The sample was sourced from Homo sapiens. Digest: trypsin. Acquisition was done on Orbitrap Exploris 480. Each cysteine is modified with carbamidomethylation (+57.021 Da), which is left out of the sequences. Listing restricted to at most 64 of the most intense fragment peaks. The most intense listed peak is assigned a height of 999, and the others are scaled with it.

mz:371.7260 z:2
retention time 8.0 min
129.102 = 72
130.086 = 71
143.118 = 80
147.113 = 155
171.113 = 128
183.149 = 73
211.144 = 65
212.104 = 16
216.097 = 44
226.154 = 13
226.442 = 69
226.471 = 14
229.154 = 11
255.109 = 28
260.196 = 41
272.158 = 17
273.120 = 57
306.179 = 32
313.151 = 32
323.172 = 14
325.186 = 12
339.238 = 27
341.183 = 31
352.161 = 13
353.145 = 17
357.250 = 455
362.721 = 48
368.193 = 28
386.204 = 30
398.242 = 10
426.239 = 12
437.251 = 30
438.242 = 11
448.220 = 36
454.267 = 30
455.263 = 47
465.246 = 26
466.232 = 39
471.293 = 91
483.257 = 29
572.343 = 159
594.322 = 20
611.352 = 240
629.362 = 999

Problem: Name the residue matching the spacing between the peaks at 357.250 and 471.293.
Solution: The observed gap, 114.043, agrees with the residue mass of asparagine (N), 114.043.

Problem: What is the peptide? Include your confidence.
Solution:
* LGTNPLK (0.99)

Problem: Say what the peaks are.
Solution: y6 629.362, y3 357.250, y6-H2O 611.352, y5 572.343, y1 147.113, b2 171.113, y4 471.293, a2 143.118, PL-CO internal 183.149, y1-H2O 129.102, y1-NH3 130.086, PL internal 211.144, GTN internal 273.120, parent-H2O++ 362.721, a5 455.263, TN internal 216.097, y2 260.196, b5-NH3 466.232, TNP internal 313.151, y6-H2O++ 306.179, b4 386.204, y4-NH3 454.267, b5 483.257, GTN-H2O internal 255.109, b4-H2O 368.193, y3-H2O 339.238, b5-H2O 465.246, b3 272.158, NP internal 212.104, NPL internal 325.186

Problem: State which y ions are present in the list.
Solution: y1, y2, y3, y4, y5 and y6.

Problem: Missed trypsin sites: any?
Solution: No missed cleavages.

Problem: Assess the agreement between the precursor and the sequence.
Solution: The expected m/z is 371.7265, making the error -1.4 ppm.